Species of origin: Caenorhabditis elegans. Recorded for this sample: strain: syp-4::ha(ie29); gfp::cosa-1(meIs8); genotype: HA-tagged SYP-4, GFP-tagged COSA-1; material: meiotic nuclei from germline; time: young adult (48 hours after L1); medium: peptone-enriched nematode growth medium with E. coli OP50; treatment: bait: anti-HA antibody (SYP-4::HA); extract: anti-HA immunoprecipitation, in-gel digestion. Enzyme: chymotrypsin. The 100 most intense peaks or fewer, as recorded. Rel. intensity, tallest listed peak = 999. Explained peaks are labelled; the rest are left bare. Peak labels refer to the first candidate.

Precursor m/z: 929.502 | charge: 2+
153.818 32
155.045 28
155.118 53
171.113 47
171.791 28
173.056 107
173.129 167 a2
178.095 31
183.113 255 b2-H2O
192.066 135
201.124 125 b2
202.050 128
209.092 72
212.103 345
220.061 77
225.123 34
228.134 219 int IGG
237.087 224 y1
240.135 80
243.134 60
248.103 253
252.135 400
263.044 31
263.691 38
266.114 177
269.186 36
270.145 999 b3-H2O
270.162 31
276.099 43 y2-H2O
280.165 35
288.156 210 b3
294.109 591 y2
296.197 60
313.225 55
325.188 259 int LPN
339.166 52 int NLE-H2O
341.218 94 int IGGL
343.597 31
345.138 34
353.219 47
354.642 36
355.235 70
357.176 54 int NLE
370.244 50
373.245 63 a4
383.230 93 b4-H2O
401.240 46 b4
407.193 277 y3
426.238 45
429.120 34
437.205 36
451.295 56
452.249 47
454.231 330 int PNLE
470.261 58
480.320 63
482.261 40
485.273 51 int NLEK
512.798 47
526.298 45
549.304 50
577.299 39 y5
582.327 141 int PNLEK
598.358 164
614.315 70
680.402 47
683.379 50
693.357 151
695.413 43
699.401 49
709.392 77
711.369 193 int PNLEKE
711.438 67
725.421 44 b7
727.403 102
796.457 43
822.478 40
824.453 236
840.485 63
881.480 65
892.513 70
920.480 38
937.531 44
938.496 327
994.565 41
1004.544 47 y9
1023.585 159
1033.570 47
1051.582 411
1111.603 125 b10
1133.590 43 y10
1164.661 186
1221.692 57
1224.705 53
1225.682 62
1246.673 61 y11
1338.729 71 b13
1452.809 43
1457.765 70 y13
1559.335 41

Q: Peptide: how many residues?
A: It has 17 residues.

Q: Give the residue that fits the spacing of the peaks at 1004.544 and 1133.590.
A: Here the gap is 129.046, a match for glutamate (E) with its residue mass of 129.043.

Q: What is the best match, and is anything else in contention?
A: LSSLPNLEKEIGGLIGW[+31.9898] [90%]

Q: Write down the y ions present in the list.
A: y1, y2, y3, y5, y9, y10, y11 and y13.

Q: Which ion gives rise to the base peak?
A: The ion observed at m/z 270.145 is b3-H2O. It represents the first 3 residues (LSS), charge 1+ after loss of water.

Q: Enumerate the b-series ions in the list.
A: b2, b3, b4, b7, b10 and b13.

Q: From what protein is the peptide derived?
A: Small-subunit processome Utp12 domain-containing protein (CELE_T10B5.3, O76407), residues 160 to 176.